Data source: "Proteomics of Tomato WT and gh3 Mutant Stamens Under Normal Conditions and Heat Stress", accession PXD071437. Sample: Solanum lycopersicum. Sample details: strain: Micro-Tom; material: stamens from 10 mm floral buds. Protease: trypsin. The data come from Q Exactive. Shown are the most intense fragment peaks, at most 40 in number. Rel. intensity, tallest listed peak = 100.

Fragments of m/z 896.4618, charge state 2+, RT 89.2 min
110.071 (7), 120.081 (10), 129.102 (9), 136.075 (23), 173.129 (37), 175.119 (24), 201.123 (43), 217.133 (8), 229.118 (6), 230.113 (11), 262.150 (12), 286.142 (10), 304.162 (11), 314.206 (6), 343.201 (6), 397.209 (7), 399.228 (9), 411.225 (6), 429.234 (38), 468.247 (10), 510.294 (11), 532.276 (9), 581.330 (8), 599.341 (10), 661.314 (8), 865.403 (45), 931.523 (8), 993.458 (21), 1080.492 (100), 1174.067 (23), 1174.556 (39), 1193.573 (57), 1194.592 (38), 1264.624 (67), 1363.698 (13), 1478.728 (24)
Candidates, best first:
1. SIIDVAISQGFEVEER (0.99)
Elemental formula: C78H126N20O28; Monoisotopic mass: 1790.9050 Da; Matched intensity: 73%; Bonds covered: 12 of 15; Protein match: Branched-chain-amino-acid aminotransferase (LOC101245812, A0A3Q7FD04); Species: Solanum lycopersicum; Precursor neutral mass: 1790.909 Da; Residues whose order the peaks leave open: S1-I2, G10-F11, V13-E14
Peak labels: {"175.119": "y1", "304.162": "y2", "532.276": "y4", "661.314": "y5", "865.403": "y7", "993.458": "y8", "1080.492": "y9", "1193.573": "y10", "1264.624": "y11", "1363.698": "y12", "1478.728": "y13", "201.123": "b2", "314.206": "b3", "429.234": "b4", "599.341": "b6", "411.225": "b4-H2O", "510.294": "b5-H2O", "581.330": "b6-H2O", "173.129": "a2", "229.118": "int. ID", "286.142": "int. DVA", "120.081": "imm. F"}